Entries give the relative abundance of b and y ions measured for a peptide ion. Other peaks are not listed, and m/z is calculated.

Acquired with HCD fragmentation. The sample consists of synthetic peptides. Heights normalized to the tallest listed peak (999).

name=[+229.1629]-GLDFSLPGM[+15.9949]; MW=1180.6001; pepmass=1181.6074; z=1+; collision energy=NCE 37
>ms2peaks
166.053 <20> y1
223.075 <40> y2
287.192 <100> b1
320.127 <70> y3
400.276 <110> b2
515.303 <999> b3
662.371 <470> b4
749.403 <979> b5
862.487 <220> b6
959.540 <20> b7
1016.561 <10> b8

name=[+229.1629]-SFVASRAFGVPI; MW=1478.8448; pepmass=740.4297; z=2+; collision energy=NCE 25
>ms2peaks
229.155 <999> y2
317.202 <120> b1
439.258 <40> b6^2
464.271 <60> b2
474.777 <20> b7^2
548.311 <70> b8^2
563.339 <90> b3
576.822 <70> b9^2
626.356 <849> b10^2
634.376 <30> b4
674.882 <80> b11^2
721.408 <30> b5
846.483 <40> y8
917.520 <50> y9
1016.589 <50> y10
1163.657 <40> y11
1251.705 <270> b10

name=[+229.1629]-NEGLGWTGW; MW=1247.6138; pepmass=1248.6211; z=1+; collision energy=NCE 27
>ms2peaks
344.213 <160> b1
473.256 <440> b2
530.277 <220> b3
643.361 <689> b4
700.383 <579> b5
776.373 <20> y7
886.462 <999> b6
905.415 <50> y8
987.510 <979> b7
1044.531 <509> b8

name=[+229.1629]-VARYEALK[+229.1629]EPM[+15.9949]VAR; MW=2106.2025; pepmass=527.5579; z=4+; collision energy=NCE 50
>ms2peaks
175.119 <999> y1
246.156 <130> y2
278.692 <190> b3^2
329.239 <390> b1
345.224 <190> y3
360.224 <20> b4^2
400.276 <250> b2
424.745 <320> b5^2
460.264 <160> b6^2
463.959 <190> b8^3
506.973 <320> b9^3
516.806 <110> b7^2
556.377 <30> b3
630.371 <70> y9^2
759.956 <40> b9^2
848.483 <70> b5
919.520 <50> b6
1032.604 <80> b7

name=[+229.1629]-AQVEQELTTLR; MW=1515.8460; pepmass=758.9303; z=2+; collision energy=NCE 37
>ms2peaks
175.119 <999> y1
288.203 <151> y2
301.207 <726> b1
389.251 <121> y3
429.266 <878> b2
490.298 <121> y4
528.334 <545> b3
603.382 <484> y5
657.377 <696> b4
732.425 <121> y6
785.435 <515> b5
860.484 <363> y7
914.478 <908> b6
989.526 <303> y8
1027.562 <272> b7
1088.595 <303> y9
1128.610 <151> b8
1216.653 <303> y10
1229.657 <61> b9

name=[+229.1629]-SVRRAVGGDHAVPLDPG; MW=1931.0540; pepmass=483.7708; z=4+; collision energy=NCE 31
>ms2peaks
173.092 <999> y2
288.119 <80> y3
376.554 <160> b9^3
422.241 <440> b10^3
445.920 <719> b11^3
478.942 <400> b12^3
498.256 <20> y5
511.293 <50> b13^3
548.988 <20> b14^3
564.328 <420> b9^2
587.330 <370> b15^3
632.857 <130> b10^2
668.376 <310> b11^2
717.910 <559> b12^2

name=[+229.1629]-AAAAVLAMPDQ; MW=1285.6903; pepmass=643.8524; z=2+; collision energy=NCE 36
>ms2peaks
147.076 <480> y1
262.103 <390> y2
301.207 <50> b1
359.156 <879> y3
372.244 <70> b2
443.282 <180> b3
490.197 <110> y4
514.319 <569> b4
613.387 <999> b5
726.471 <689> b6
797.508 <939> b7
928.549 <80> b8